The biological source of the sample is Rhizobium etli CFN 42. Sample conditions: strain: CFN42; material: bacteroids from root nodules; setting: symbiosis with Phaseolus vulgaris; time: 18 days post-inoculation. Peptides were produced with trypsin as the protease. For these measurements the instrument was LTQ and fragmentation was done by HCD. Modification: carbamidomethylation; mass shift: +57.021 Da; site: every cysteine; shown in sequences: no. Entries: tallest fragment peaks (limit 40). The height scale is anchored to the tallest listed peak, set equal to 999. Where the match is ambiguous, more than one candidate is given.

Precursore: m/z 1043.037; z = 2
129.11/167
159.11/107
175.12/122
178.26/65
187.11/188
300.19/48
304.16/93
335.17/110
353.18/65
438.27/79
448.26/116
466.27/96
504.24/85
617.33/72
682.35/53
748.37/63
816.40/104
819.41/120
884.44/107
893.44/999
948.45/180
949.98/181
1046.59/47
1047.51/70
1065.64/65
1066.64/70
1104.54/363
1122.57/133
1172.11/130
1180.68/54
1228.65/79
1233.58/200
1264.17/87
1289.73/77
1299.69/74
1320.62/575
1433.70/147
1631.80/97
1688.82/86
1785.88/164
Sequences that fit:
1. SVLPGPTLSEGVEAMLAEER (0.99)
Mods: none
Bond coverage: 16 of 19
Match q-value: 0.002
Taxon: Rhizobium etli
Precursor neutral mass: 2084.059 Da
Stretches of unproven order: S1-V2, P6-T7, A17-E18
Peak identities: 893.44: y17++, 1320.62: y12, 1104.54: y10, 1233.58: y11, 187.11: b2, 949.98: y18++, 948.45: y8, 1785.88: y17, 1433.70: y13, 175.12: y1, 819.41: y7, 159.11: a2, 884.44: y17-H2O++, 816.40: y15++, 1631.80: y15, 466.27: internal PGPTL, 304.16: y2, 1688.82: y16, 504.24: y4, 617.33: y5, 1047.51: y9, 353.18: internal PGPT, 748.37: y6, 300.19: b3